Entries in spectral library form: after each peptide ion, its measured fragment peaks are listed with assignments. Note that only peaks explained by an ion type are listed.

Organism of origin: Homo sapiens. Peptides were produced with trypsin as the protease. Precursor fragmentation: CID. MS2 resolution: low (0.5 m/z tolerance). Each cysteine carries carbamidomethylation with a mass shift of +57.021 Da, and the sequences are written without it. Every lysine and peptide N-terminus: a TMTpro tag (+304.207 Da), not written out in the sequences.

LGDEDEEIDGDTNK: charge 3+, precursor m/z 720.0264
-----
- 418.30,12% b1
- 451.33,93% y1
- 452.30,22% y1 isotope
- 477.26,19% y6^2
- 546.74,36% b7^2
- 565.37,100% y2
- 566.38,31% y2 isotope
- 590.34,12% b3
- 603.28,49% b8^2
- 649.41,20% y3-17
- 666.40,59% y3
- 667.39,23% y3 isotope
- 689.37,15% b10^2
- 711.33,22% y10-18^2
- 781.41,12% y4
- 788.37,12% b12-18^2
- 797.86,93% b12^2
- 820.45,19% y5-18
- 834.49,18% b5
- 838.49,27% y5
- 839.50,15% y5 isotope
- 935.48,20% y6-18 or a6
- 936.52,21% y6-17
- 953.58,38% y6
- 954.49,13% y6 isotope
- 963.50,32% b6
- 964.49,16% b6 isotope
- 1092.56,95% b7
- 1093.55,58% b7 isotope
- 1205.64,43% b8
- 1206.62,30% b8 isotope
- 1320.60,27% b9
- 1321.58,15% b9 isotope
-----
Certainty: 0.99

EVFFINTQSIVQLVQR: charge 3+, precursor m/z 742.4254
-----
- 303.21,52% y2
- 402.27,53% y3
- 515.36,50% y4
- 516.42,9% y4 isotope
- 642.39,16% b8^2
- 643.44,78% y5
- 644.43,22% y5 isotope
- 676.88,42% b9-18^2
- 680.43,17% b3
- 685.86,30% b9^2
- 724.44,35% y6-18
- 791.93,41% b11^2
- 827.48,36% b4
- 828.47,12% b4 isotope
- 855.60,36% y7
- 856.50,20% y7 isotope
- 912.54,100% b13^2
- 940.62,46% b5
- 941.63,25% b5 isotope
- 942.65,44% y8
- 943.64,23% y8 isotope
- 962.06,81% b14^2
- 1054.60,19% b6
- 1055.61,8% b6 isotope
- 1070.65,8% y9
-----
Certainty: 0.99

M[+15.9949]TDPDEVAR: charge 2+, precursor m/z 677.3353
-----
- 345.24,7% y3
- 474.30,42% y4
- 686.42,100% y6
- 687.35,19% y6 isotope
- 880.40,15% b5
- 1009.52,5% b6
- 1179.69,5% b8
-----
Certainty: 0.98